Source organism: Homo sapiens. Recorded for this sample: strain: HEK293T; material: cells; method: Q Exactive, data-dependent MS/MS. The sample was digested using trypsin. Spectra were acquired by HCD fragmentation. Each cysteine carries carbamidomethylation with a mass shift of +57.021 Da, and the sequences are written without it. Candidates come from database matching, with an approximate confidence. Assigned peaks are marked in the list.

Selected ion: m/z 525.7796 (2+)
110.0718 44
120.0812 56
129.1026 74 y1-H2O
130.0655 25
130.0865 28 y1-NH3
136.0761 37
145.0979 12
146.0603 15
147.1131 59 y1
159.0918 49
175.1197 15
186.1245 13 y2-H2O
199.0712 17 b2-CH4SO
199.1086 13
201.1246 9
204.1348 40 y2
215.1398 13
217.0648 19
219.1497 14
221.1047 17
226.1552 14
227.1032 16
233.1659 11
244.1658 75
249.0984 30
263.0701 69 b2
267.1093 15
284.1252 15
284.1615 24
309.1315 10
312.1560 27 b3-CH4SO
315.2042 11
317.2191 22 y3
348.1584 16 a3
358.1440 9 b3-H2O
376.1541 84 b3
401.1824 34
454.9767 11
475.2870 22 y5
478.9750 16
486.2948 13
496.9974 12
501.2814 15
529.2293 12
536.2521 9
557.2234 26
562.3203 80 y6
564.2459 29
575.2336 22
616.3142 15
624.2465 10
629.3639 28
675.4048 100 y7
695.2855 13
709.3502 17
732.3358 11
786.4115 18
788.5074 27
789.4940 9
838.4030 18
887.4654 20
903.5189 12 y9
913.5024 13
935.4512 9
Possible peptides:
#1 M[Oxidation]DIISGTLGK 0.99
Modifications: oxidation on M1
Formula: C44H79N11O16S
Calculated monoisotopic mass: 1049.5427 Da
Error: +1.9 ppm
Share of listed intensity explained: 41%
Cleavages seen: 8 of 9
Protein: 5-aminolevulinate synthase, non-specific, mitochondrial (ALAS1, P13196)
Position in protein: 436-445
Taxon: Homo sapiens
Order taken from the database: G6-T7